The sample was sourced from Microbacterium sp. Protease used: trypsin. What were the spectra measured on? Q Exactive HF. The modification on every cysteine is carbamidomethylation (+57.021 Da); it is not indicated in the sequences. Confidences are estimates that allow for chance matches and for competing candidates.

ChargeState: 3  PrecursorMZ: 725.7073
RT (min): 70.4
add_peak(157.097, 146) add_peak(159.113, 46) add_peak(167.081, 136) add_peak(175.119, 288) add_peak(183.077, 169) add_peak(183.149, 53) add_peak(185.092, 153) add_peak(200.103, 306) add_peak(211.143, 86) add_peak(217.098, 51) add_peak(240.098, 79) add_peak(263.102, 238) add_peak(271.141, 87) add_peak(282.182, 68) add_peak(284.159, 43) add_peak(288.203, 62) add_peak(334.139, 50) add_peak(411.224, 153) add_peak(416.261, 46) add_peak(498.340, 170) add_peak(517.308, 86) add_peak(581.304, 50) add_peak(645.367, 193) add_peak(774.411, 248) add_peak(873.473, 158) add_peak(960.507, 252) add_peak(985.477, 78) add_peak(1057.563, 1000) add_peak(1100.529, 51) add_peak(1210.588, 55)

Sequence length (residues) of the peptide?
20 residues long.

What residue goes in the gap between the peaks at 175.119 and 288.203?
Peak-to-peak difference 113.084; matches leucine or isoleucine (L/I), residue mass 113.084.

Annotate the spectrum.
175.119	y(1)
288.203	y(2)
416.261	y(3)
517.308	y(4)
645.367	y(5)
774.411	y(6)
873.473	y(7)
960.507	y(8)
1057.563	y(9)
263.102	b(2)
334.139	b(3)
1100.529	b(11)-H2O
157.097	internal PS-CO
167.081	internal PS-H2O
183.149	internal PL-CO
185.092	internal PS
211.143	internal PL
282.182	internal APL
284.159	internal SVP
411.224	internal PLAE

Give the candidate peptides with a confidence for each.
FDAPLAETSSVPSVEQTQLR
Conf.: 90%

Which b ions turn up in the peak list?
b2 and b3.

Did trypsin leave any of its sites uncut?
None were missed.

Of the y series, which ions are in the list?
y1, y2, y3, y4, y5, y6, y7, y8 and y9.